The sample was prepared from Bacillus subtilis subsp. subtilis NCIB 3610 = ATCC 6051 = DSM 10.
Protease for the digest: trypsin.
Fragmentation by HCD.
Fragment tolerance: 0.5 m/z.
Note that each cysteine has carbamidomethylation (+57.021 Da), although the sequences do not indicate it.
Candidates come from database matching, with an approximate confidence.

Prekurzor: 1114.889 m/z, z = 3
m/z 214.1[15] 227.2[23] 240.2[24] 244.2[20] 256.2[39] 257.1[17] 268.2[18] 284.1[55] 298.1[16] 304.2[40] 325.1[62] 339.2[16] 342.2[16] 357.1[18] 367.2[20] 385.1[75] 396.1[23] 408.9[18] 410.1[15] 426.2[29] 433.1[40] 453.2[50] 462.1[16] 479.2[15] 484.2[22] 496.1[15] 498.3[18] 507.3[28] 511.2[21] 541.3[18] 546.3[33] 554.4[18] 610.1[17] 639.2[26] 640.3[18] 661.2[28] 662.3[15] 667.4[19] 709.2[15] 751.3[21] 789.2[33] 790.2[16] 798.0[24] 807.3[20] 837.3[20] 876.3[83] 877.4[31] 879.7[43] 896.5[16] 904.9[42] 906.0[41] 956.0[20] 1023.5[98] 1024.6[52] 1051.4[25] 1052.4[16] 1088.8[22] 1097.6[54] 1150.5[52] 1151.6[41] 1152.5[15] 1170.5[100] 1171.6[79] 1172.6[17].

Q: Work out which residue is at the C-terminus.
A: Arginine, i.e. R.

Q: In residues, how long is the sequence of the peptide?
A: Length: 28 residues.

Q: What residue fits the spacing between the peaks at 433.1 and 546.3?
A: The two peaks differ by 113.2; this matches leucine or isoleucine (L/I), residue mass 113.1.

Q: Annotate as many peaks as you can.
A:
- 227.2: b2
- 304.2: y2
- 433.1: y3
- 484.2: b4
- 541.3: b5
- 546.3: y4
- 661.2: y5
- 662.3: y5 13C
- 751.3: b7
- 789.2: y6
- 790.2: y6 13C
- 807.3: b15-H2O++ or y12++
- 876.3: y7
- 877.4: y7 13C
- 904.9: y14++
- 1023.5: y8
- 1024.6: y8 13C
- 1051.4: b10
- 1052.4: b10 13C
- 1150.5: b11
- 1151.6: b11 13C
- 1170.5: y9
- 1171.6: y9 13C

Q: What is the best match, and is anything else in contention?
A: IIEQGPIQGDVPWTPVQQWFFSQDIEER
Posterior probability: 99%